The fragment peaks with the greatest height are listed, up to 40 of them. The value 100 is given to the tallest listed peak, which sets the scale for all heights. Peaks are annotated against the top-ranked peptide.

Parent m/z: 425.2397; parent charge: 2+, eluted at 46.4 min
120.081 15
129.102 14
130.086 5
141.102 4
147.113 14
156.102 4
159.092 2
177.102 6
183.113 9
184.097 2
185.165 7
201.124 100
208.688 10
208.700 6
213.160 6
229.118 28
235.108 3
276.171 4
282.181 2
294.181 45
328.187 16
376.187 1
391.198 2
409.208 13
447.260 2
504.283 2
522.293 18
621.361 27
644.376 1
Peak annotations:
a2	201.124
y2	294.181
b2	229.118
y5	621.361
y4	522.293
b3	328.187
imm F	120.081
y1-H2O	129.102
y1	147.113
y3	409.208
internal-LV-CO	185.165
internal-LV	213.160
y1-NH3	130.086
y2-H2O	276.171
y4-H2O	504.283
y3-H2O	391.198
internal-LDF	376.187
Sequences that fit:
- DLVLDFK (high, 99%)
Modifications: none
Elemental formula: C40H64N8O12
Theoretical neutral mass: 848.4644 Da
Bonds covered: 5 of 6
Neutral mass: 848.465 Da
Stretches of unproven order: D1-L2

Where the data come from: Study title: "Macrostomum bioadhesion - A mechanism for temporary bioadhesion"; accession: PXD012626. The material is from Macrostomum lignano. Conditions of this sample: strain: DV1; material: tail tissue; extract: deglycosylated. For digestion, trypsin was used. Instrument and fragmentation method: Q Exactive, HCD.